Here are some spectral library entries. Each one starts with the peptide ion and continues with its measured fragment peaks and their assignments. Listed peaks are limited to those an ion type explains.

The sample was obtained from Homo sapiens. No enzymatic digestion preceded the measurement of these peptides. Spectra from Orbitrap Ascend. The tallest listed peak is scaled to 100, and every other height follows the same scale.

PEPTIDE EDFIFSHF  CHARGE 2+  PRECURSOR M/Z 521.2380
110.071 11 imm H
120.081 100 imm F
166.086 31 y1
217.082 47 a2
245.077 34 b2
303.146 10 y2
390.179 11 y3
537.246 27 y4
650.336 12 y5
Probability correct: 0.99

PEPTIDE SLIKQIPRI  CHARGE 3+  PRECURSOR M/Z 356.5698
173.129 91 a2
201.123 7 b2
242.187 12 int. IK
254.162 10 int. PR
271.177 4 y2-NH3
288.203 4 y2
314.207 4 b3
368.230 14 y3-NH3
385.256 100 y3
442.302 3 b4
495.305 3 int. QIPR
498.340 22 y4
552.349 9 b5-H2O
570.362 22 b5
609.373 15 y5-NH3
626.399 68 y5
754.490 38 y6
867.576 5 y7
Probability correct: 0.99